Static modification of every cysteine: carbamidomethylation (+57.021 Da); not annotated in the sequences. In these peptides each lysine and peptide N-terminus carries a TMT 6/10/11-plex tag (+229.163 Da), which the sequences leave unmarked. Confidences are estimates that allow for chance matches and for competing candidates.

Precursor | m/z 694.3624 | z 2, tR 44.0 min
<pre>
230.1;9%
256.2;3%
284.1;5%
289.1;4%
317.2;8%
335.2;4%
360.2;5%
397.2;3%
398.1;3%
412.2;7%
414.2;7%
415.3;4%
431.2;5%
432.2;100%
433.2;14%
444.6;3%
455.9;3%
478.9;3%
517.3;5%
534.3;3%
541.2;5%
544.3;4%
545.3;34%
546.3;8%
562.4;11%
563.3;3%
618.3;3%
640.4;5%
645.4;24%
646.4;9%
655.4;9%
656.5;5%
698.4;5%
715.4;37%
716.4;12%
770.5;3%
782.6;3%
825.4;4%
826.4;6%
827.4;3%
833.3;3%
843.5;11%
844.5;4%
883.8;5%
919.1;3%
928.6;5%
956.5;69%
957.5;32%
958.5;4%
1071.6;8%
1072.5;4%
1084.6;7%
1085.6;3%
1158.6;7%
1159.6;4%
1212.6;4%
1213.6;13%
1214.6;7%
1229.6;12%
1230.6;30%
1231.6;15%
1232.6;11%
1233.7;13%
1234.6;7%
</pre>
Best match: SDIQPWQER, almost certain
Mods: only the fixed ones; Molecular formula: C58[13C]4H95N16[15N]O19; Monoisotopic mass: 1386.7095 Da; Precursor mass error: +0.6 ppm; Cleavages seen: 7 of 8; Residues whose order the peaks leave open: W6-Q7
Peaks accounted for: 618.3 is y4, 715.4 is y5, 843.5 is y6, 956.5 is y7, 1071.6 is y8, 317.2 is b1, 545.3 is b3, 770.5 is b5, 1084.6 is b7, 1213.6 is b8, 698.4 is y5-NH3, 825.4 is y6-H2O, 826.4 is y6-NH3, 655.4 is b4-H2O, 289.1 is a1, 517.3 is a3, 645.4 is a4, 928.6 is a6, 432.2 is y3 or b2, 546.3 is b3 13C, 716.4 is y5 13C, 827.4 is y6-NH3 13C, 844.5 is y6 13C, 957.5 is y7 13C, 1072.5 is y8 13C, 1085.6 is b7 13C, 1214.6 is b8 13C

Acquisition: Organism: Pelagomonas calceolata. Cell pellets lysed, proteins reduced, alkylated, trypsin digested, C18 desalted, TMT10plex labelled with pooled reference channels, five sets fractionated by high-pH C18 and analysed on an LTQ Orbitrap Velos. Recorded for this sample: strain: CCMP1756; material: cells; medium: Aquil synthetic seawater; mixed conditions: iron replete, deplete and resupply at high and low light, day and night, plus pooled reference; fraction: 3. The protein sample was treated with trypsin for digestion. Instrument used: LTQ Orbitrap Velos. Fragmentation used: CID. MS2 resolution: low (0.5 m/z tolerance).